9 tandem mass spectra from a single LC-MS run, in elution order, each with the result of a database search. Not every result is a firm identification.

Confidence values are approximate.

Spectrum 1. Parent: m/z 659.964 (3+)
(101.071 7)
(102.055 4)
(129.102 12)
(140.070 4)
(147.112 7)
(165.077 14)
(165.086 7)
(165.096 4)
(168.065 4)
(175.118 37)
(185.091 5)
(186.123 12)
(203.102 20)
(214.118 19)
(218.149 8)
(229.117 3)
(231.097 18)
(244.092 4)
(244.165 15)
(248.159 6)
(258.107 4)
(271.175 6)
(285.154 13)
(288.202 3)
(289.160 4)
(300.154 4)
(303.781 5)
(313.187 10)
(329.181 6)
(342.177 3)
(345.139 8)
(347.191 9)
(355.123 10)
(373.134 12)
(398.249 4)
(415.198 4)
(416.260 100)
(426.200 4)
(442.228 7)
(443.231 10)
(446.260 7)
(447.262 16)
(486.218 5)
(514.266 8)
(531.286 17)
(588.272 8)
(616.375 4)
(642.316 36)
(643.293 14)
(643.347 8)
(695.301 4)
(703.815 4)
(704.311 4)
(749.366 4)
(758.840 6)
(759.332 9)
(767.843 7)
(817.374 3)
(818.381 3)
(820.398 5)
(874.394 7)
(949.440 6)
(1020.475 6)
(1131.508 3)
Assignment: no peptide assigned

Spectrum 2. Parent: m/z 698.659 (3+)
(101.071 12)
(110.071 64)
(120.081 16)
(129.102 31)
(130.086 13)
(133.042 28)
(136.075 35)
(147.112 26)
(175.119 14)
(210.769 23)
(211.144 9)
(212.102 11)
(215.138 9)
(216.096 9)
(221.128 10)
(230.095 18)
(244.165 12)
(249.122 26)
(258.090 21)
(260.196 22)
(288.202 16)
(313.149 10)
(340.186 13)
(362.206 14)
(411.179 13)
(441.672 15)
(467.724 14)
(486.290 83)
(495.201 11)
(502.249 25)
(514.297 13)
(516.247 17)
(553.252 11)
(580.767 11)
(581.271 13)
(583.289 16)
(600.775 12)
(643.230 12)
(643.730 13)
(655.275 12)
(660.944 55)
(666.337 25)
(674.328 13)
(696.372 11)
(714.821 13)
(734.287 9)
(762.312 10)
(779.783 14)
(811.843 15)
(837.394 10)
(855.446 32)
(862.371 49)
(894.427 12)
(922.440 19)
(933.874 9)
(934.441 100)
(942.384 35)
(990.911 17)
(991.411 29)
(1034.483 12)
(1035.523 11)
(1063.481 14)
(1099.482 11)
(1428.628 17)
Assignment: VGVC(cam)HIPMHEPYC(cam)PELR, 99%
What each peak is:
| m/z | ion |
|---|---|
| 175.119 | y1 |
| 288.202 | y2 |
| 514.297 | y4 |
| 674.328 | y5 |
| 837.394 | y6 |
| 934.441 | y7 |
| 467.724 | y7²⁺ |
| 1063.481 | y8 |
| 600.775 | y9²⁺ |
| 1428.628 | y11 |
| 714.821 | y11²⁺ |
| 553.252 | b5 |
| 666.337 | b6 |
| 894.427 | b8 |
| 516.247 | b9²⁺ |
| 580.767 | b10²⁺ |
| 129.102 | a2 |
| 340.186 | int. PEL |
| 411.179 | int. C(cam)HI |
| 495.201 | int. PMHE |
| 110.071 | immonium H |
| 133.042 | immonium C(cam) |
| 136.075 | immonium Y |
| 581.271 | b10²⁺ 13C |

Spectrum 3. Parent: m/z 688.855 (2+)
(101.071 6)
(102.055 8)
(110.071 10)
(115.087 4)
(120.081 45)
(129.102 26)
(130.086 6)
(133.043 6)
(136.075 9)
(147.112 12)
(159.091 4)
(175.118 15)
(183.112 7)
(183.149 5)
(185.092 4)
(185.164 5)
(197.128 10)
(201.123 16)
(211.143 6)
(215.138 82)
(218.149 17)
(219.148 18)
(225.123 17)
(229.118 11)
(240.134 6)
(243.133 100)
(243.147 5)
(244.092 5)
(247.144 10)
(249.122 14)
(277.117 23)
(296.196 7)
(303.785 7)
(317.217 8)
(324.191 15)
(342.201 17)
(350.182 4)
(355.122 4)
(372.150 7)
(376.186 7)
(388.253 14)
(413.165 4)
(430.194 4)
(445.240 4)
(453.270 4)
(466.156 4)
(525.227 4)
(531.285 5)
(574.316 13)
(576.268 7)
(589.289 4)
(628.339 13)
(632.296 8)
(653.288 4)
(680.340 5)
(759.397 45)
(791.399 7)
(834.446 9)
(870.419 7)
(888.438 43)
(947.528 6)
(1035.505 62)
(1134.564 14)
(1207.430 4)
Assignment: ELVFEANGEAVAK, 99%
What each peak is:
| m/z | ion |
|---|---|
| 147.112 | y1 |
| 218.149 | y2 |
| 317.217 | y3 |
| 388.253 | y4 |
| 574.316 | y6 |
| 759.397 | y8 |
| 888.438 | y9 |
| 1035.505 | y10 |
| 1134.564 | y11 |
| 243.133 | b2 |
| 342.201 | b3 |
| 129.102 | y1-H2O |
| 130.086 | y1-NH3 |
| 201.123 | y2-NH3 |
| 870.419 | y9-H2O |
| 225.123 | b2-H2O |
| 324.191 | b3-H2O |
| 102.055 | a1 |
| 215.138 | a2 |
| 680.340 | prec-NH3²⁺ |
| 219.148 | int. VF-CO |
| 247.144 | int. VF |
| 249.122 | int. FE-CO |
| 277.117 | int. FE |
| 372.150 | int. EANG |
| 376.186 | int. VFE |
| 120.081 | immonium F |

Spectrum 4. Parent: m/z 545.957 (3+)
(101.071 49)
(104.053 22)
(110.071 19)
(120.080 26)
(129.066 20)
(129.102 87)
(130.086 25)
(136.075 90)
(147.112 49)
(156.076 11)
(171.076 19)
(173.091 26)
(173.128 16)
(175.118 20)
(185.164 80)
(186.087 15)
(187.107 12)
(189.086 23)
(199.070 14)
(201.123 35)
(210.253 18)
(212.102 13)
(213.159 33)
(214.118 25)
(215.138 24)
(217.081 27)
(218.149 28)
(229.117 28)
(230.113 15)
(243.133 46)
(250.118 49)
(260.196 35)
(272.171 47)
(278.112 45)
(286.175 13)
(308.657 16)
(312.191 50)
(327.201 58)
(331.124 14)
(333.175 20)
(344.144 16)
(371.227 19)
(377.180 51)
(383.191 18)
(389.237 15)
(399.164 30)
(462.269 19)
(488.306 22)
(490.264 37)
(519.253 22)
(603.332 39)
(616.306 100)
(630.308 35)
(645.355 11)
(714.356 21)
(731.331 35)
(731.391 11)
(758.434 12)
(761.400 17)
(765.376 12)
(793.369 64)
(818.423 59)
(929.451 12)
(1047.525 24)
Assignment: no peptide assigned

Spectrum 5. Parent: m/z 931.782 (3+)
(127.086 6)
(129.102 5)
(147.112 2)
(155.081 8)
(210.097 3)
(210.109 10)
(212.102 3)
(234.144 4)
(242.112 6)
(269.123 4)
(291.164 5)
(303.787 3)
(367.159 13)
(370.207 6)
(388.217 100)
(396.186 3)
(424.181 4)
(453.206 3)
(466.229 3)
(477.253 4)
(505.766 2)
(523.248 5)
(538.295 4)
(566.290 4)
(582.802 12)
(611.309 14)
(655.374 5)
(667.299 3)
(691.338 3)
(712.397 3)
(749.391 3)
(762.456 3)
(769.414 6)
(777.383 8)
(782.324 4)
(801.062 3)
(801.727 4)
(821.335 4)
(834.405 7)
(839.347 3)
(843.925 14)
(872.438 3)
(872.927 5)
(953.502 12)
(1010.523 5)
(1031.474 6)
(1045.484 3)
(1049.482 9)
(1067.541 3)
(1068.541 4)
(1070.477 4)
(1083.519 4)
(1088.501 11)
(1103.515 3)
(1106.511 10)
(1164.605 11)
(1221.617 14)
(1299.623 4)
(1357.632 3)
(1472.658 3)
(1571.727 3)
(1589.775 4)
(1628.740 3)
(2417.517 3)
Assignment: GPSGPP(ox)GSNGP(ox)LGPPGDVGPGGPSGGPGLPGSK, 35%; GPSGPP(ox)GSNGP(ox)LGPPGDVGPGGPSGGPGIPGSK, 35%
What each peak is (best match):
| m/z | ion |
|---|---|
| 147.112 | y1 |
| 234.144 | y2 |
| 291.164 | y3 |
| 388.217 | y4 |
| 655.374 | y7 |
| 712.397 | y8 |
| 769.414 | y9 |
| 953.502 | y11 |
| 477.253 | y11²⁺ |
| 1010.523 | y12 |
| 505.766 | y12²⁺ |
| 1067.541 | y13 |
| 1164.605 | y14 |
| 582.802 | y14²⁺ |
| 1221.617 | y15 |
| 611.309 | y15²⁺ |
| 1589.775 | y19 |
| 843.925 | y20²⁺ |
| 872.438 | y21²⁺ |
| 155.081 | b2 |
| 242.112 | b3 |
| 396.186 | b5 |
| 129.102 | y1-H2O |
| 370.207 | y4-H2O |
| 127.086 | a2 |
| 212.102 | int. GPG |
| 269.123 | int. GPGG |
| 367.159 | int. PPGD |
| 453.206 | int. PGGPSG |
| 466.229 | int. PPGDV |
| 523.248 | int. PPGDVG |
| 1068.541 | y13 13C |

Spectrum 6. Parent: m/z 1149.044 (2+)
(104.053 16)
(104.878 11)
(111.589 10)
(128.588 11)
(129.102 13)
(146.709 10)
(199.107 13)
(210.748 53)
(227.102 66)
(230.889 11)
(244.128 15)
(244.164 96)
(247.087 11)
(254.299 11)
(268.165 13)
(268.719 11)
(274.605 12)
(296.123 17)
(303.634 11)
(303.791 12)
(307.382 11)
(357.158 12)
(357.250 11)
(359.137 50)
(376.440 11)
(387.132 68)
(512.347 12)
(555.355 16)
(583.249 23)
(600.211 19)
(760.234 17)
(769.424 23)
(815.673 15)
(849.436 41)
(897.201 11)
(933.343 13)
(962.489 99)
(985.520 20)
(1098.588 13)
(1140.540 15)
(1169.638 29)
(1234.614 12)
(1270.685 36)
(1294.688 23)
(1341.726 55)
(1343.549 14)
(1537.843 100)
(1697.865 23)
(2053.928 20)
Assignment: C(pyrocam)VMPEC(cam)PVATAINRPTC(cam)IPK, 70%
What each peak is:
| m/z | ion |
|---|---|
| 244.164 | y2 |
| 357.250 | y3 |
| 985.520 | y8 |
| 1098.588 | y9 |
| 1169.638 | y10 |
| 1270.685 | y11 |
| 1341.726 | y12 |
| 1537.843 | y14 |
| 769.424 | y14²⁺ |
| 1697.865 | y15 |
| 849.436 | y15²⁺ |
| 962.489 | y17²⁺ |
| 600.211 | b5 |
| 760.234 | b6 |
| 2053.928 | b18 |
| 129.102 | y1-H2O |
| 1140.540 | prec-NH3²⁺ |
| 199.107 | int. PT |
| 227.102 | int. PE |
| 244.128 | int. ATA |
| 268.165 | int. PVA |
| 357.158 | int. C(cam)PV |
| 359.137 | int. PTC(cam) |
| 387.132 | int. PEC(cam) |
| 583.249 | int. PEC(cam)PV |
| 104.053 | immonium M |

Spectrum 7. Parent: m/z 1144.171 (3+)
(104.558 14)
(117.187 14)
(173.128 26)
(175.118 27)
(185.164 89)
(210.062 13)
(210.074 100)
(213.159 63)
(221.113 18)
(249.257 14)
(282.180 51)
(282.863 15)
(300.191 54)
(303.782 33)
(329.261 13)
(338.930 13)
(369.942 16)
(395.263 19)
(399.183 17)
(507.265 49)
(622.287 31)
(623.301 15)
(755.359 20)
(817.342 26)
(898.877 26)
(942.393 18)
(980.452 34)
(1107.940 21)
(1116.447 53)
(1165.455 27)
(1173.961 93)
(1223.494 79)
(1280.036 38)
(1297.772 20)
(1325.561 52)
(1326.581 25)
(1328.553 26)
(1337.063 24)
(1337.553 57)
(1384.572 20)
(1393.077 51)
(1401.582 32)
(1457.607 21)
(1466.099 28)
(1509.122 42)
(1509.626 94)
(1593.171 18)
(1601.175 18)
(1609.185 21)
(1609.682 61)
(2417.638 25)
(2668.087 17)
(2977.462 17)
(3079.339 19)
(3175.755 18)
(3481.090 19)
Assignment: LVSLSEQN(deam)LVDC(cam)STSYGNHGC(cam)QGGLMDNAFR, 85%; LVSLSEQ(deam)NLVDC(cam)STSYGNHGC(cam)QGGLMDNAFR, 15%
What each peak is (best match):
| m/z | ion |
|---|---|
| 175.118 | y1 |
| 507.265 | y4 |
| 622.287 | y5 |
| 980.452 | y9 |
| 1325.561 | y12 |
| 817.342 | y15²⁺ |
| 898.877 | y16²⁺ |
| 942.393 | y17²⁺ |
| 1116.447 | y20²⁺ |
| 1173.961 | y21²⁺ |
| 1223.494 | y22²⁺ |
| 1280.036 | y23²⁺ |
| 1337.553 | y24²⁺ |
| 1401.582 | y25²⁺ |
| 1466.099 | y26²⁺ |
| 1509.626 | y27²⁺ |
| 1609.682 | y29²⁺ |
| 213.159 | b2 |
| 300.191 | b3 |
| 1107.940 | y20-NH3²⁺ |
| 1165.455 | y21-NH3²⁺ |
| 1328.553 | y24-H2O²⁺ |
| 1393.077 | y25-NH3²⁺ |
| 1457.607 | y26-NH3²⁺ |
| 1601.175 | y29-NH3²⁺ |
| 282.180 | b3-H2O |
| 395.263 | b4-H2O |
| 185.164 | a2 |

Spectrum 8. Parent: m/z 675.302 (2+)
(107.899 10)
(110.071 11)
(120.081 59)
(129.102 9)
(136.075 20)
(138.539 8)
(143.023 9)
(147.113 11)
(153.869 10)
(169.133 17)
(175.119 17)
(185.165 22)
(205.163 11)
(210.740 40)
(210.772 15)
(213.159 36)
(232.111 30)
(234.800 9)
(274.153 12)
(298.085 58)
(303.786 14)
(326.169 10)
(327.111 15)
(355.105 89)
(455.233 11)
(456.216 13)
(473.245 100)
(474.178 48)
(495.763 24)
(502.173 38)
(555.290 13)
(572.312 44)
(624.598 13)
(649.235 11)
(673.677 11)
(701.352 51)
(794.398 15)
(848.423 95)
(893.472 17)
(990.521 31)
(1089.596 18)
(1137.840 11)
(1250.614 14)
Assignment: C(pyrocam)GPGFFEVPNSR, 70%
What each peak is:
| m/z | ion |
|---|---|
| 175.119 | y1 |
| 473.245 | y4 |
| 572.312 | y5 |
| 701.352 | y6 |
| 848.423 | y7 |
| 298.085 | b3 |
| 355.105 | b4 |
| 502.173 | b5 |
| 649.235 | b6 |
| 455.233 | y4-H2O |
| 456.216 | y4-NH3 |
| 555.290 | y5-NH3 |
| 327.111 | a4 |
| 474.178 | a5 |
| 326.169 | int. EVP |
| 120.081 | immonium F |

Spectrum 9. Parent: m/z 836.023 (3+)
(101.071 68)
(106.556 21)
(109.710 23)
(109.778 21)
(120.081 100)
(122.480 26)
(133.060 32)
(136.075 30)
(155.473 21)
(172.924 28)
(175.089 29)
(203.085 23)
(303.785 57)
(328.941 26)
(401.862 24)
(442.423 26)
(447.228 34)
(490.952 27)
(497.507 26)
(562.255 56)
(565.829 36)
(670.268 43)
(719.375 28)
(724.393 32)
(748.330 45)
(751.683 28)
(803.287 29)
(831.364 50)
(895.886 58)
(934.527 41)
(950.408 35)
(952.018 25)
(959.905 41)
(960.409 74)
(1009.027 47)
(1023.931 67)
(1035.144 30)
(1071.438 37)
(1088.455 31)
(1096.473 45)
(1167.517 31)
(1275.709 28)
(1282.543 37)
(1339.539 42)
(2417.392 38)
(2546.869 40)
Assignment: MAQEQEEGSVLDAFNSWDQSGR plus a sodium ion in place of a proton (+21.982 Da), site not determined, 40%
What each peak is:
| m/z | ion |
|---|---|
| 447.228 | y4 |
| 562.255 | y5 |
| 748.330 | y6 |
| 1096.473 | y9 |
| 1167.517 | y10 |
| 1282.543 | y11 |
| 959.905 | y17²⁺ |
| 1023.931 | y18²⁺ |
| 1088.455 | y19²⁺ |
| 203.085 | b2 |
| 1339.539 | b12 |
| 175.089 | a2 |
| 101.071 | immonium Q |
| 120.081 | immonium F |
| 960.409 | y17²⁺ 13C |

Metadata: This sample is of Actinia fragacea origin. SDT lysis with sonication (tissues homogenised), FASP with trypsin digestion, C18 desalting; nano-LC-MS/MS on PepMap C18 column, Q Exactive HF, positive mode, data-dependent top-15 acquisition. Conditions of this sample: extract: SDT buffer protein extract, trypsin digest. Digest: trypsin. Instrument = Q Exactive HF; fragmentation = HCD.